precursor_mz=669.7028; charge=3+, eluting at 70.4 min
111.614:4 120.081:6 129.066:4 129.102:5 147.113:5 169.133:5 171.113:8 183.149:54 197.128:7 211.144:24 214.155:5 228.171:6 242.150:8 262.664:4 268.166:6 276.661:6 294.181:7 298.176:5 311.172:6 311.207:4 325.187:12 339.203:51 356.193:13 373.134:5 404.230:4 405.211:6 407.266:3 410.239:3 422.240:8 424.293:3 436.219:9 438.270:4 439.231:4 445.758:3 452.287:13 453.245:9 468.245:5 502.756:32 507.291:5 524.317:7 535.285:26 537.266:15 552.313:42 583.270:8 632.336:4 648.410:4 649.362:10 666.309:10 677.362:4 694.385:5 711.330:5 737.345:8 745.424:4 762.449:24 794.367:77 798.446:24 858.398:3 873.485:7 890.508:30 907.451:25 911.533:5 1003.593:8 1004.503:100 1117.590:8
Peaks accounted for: y1 +K (147.113), y2 +F (294.181), y3 +Q (422.240), y4 +D (537.266), y5 +E (666.309), y6 +A (737.345), y7 +G (794.367), y8 +I (907.451), y9 +P (1004.503), y9++ (502.756), y10 +I (1117.590), b2 +LG (171.113), b3 +A (242.150), b4 +N (356.193), b5 +P (453.245), b6 +V (552.313), b7 +P (649.362), b8 +I (762.449), b9 +Q (890.508), b10 +I (1003.593), y1-H2O (129.102), y3-H2O (404.230), y3-NH3 (405.211), b5-NH3 (436.219), b6-NH3 (535.285), b7-NH3 (632.336), b8-NH3 (745.424), b9-NH3 (873.485), a3 (214.155), a6 (524.317), internal GA (129.066), internal PV-CO (169.133), internal PI-CO (183.149), internal PV (197.128), internal PI (211.144), internal PIG (268.166), internal NPV (311.172), internal PIQ (339.203), internal EDQ (373.134), internal PVPI (407.266), internal VPIQ (438.270), internal PIQI (452.287), internal PIGAE (468.245), internal PIGAED (583.270), internal PVPIQI (648.410), imm(F) (120.081)
Best candidate: LGANPVPIQIPIGAEDQFK - very high
Elemental formula: C92H147N23O27
Monoisotopic mass: 2006.0837 Da
Precursor error: +1.4 ppm
Backbone bonds with an ion: 17 of 18
Neutral mass: 2006.087 Da
Order not shown by the fragments: L1-G2

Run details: The digestion used trypsin. Acquisition: HCD on Orbitrap Exploris 480.